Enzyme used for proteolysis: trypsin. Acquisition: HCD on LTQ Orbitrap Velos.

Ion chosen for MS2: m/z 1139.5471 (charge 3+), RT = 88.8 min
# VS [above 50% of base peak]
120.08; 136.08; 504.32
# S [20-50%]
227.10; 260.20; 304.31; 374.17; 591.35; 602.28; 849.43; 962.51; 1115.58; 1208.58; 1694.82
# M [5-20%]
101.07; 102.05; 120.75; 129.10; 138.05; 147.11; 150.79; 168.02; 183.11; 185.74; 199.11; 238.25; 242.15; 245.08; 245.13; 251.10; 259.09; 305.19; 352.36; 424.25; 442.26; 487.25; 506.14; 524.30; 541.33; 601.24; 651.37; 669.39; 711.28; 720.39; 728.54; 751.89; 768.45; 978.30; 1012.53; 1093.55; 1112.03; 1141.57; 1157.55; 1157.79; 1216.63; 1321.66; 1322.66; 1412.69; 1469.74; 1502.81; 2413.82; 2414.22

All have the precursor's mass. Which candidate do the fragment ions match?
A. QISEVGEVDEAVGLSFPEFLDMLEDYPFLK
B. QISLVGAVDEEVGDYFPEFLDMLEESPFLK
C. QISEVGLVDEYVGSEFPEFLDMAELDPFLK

Option B, QISLVGAVDEEVGDYFPEFLDMLEESPFLK. Tally of matched b and y ions: 5 for A, 19 for B and 4 for C.

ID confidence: 99%
Fragment ions: a1+ at 101.07, E immonium at 102.05, F immonium at 120.08, y1-H2O+ at 129.10, Y immonium at 136.08, y1+ at 147.11, int. PE-CO at 199.11, int. PE at 227.10, b2+ at 242.15, int. DE at 245.08, int. FP at 245.13, int. EE at 259.09, y2+ at 260.20, int. FPE at 374.17, b4-H2O+ at 424.25, b4+ at 442.26, int. PEFL at 487.25, y4+ at 504.32, b5-NH3+ at 524.30, b5+ at 541.33, y5+ at 591.35, int. PEFLD at 602.28, b7-H2O+ at 651.37, b7+ at 669.39, y6+ at 720.39, b8+ at 768.45, y7+ at 849.43, y8+ at 962.51, b10+ at 1012.53, y9+ at 1093.55, b11+ at 1141.57, y10+ at 1208.58, y11+ at 1321.66, y11+ isotope at 1322.66, b14+ at 1412.69, y14+ at 1694.82